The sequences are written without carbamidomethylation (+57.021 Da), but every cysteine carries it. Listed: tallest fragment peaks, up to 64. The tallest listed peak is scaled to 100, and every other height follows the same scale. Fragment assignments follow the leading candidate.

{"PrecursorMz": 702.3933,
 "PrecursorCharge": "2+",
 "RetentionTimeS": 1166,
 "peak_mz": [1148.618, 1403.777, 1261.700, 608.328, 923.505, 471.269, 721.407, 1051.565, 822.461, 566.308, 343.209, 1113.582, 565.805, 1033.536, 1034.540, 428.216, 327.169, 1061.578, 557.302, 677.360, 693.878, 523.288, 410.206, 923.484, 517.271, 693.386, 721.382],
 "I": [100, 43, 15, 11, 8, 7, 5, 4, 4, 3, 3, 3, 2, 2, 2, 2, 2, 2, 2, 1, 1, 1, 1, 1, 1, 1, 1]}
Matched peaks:
327.169  internal-PQT
343.209  y3
428.216  internal-PQTT
471.269  y5
565.805  y11-18(2+)
608.328  y6
693.386  precursor-18(2+)
693.878  precursor-17(2+)
721.407  y7
822.461  y8
923.505  y9
1034.540  y10-17
1051.565  y10
1061.578  b11
1148.618  y11
1261.700  y12
1403.777  precursor
Putative peptide: AALPQTTIHGAPAR
Confidence: 0.99
Mods: none; Formula: C61H102N20O18; Monoisotopic mass: 1402.7681 Da; Taxon: Mus musculus; Measured neutral mass: 1402.772 Da; Order not fixed by the main ion series: G10-A11, P12-R14

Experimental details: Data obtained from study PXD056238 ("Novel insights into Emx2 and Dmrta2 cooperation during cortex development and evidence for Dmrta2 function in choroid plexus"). The sample analysed here came from Mus musculus. Proteins were subjected to digestion with trypsin. The experiment used timsTOF Pro as its mass spectrometer.